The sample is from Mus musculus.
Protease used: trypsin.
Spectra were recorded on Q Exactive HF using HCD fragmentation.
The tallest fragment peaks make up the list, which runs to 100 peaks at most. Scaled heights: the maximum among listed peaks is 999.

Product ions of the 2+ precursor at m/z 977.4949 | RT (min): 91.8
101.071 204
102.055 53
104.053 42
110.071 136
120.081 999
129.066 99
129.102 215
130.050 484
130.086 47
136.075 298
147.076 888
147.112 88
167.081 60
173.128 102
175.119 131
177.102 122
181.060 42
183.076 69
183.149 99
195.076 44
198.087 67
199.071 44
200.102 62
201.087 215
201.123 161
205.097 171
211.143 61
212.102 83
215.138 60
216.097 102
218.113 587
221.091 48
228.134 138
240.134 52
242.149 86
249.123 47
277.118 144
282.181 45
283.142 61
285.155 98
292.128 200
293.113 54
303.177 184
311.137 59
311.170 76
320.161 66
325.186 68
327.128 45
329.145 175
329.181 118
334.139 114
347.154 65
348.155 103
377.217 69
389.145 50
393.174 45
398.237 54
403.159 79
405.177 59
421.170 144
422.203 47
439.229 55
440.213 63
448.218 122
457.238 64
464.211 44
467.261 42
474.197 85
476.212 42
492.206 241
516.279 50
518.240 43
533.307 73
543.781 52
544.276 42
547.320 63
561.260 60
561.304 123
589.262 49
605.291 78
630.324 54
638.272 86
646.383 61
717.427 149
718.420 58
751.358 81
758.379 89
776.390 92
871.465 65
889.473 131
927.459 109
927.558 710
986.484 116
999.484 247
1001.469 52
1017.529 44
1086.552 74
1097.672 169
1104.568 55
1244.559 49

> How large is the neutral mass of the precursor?
Neutral mass: 1952.975 Da; formula: (m/z − 1.00728) × 2.

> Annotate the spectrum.
imm(F) (120.081) | y1 (147.076) | y2 (218.113) | y1-NH3 (130.050) | imm(Y) (136.075) | y2-NH3 (201.087) | imm(Q) (101.071) | SGF internal (292.128) | y3-H2O (329.145) | GF internal (205.097) | LS internal (201.123) | SGFE internal (421.170) | FE internal (277.118) | VQ internal (228.134) | b8 (889.473) | b5 (561.304) | b4 (448.218) | GF-CO internal (177.102) | QLS internal (329.181) | GFE internal (334.139) | FEA internal (348.155) | LS-CO internal (173.128) | SQ internal (216.097) | y1-H2O (129.066) | GVQ internal (285.155) | b7 (776.390) | b7-H2O (758.379) | y6 (638.272) | QL internal (242.149) | y7 (751.358) | QLS-H2O internal (311.170) | b10-H2O (1086.552) | a5 (533.307) | SQ-H2O internal (198.087) | b3 (320.161) | b8-H2O (871.465) | y3 (347.154) | QLSQ internal (457.238) | y2-H2O (200.102) | GFEA internal (405.177) | b10 (1104.568) | GVQL internal (398.237) | b6-H2O (630.324) | imm(E) (102.055) | b2 (221.091) | FE-CO internal (249.123) | b9 (1017.529) | b5-NH3 (544.276) | y4-H2O (476.212)

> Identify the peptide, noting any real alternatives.
YGVQLSQIQSVISGFEAQ
How sure: 0.99
Could also be: none close

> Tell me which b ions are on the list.
b2, b3, b4, b5, b7, b8, b9 and b10.